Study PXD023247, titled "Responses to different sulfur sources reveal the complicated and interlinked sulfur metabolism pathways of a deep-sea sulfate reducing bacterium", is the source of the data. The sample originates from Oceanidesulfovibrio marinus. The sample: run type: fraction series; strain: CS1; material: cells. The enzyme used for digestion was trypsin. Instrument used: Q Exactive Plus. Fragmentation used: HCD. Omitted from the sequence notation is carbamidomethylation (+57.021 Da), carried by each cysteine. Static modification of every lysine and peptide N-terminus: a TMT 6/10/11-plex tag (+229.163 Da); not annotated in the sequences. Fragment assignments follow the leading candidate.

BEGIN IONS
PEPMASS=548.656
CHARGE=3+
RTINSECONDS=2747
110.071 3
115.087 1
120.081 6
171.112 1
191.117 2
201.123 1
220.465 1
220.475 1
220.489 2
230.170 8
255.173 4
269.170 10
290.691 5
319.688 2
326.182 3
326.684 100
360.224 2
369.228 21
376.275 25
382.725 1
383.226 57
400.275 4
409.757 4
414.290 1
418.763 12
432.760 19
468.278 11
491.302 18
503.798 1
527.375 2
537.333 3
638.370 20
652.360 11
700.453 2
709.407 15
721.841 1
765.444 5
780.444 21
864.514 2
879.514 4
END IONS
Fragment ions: b4++ 326.684, b5++ 383.226, y1 376.275, y5 780.444, y3 638.370, b6++ 432.760, y2 491.302, y4 709.407, b4 652.360, b7++ 468.278, b3++ 269.170, cleaved tag 230.170, Imm-F 120.081, b5 765.444, b2 400.275, y6 879.514, Imm-H 110.071, b3 537.333, b6 864.514, y3++ 319.688, b8++ 503.798, internal-VA 171.112
Putative peptide: GLHDLVAAFDK
P(correct): 0.99
PTMs: only the fixed ones | Formula: C70[13C]8H124N16[15N]2O20 | Monoisotopic mass: 1642.9448 Da | Protein's organism: Oceanidesulfovibrio marinus | Residues whose order the peaks leave open: G1-L2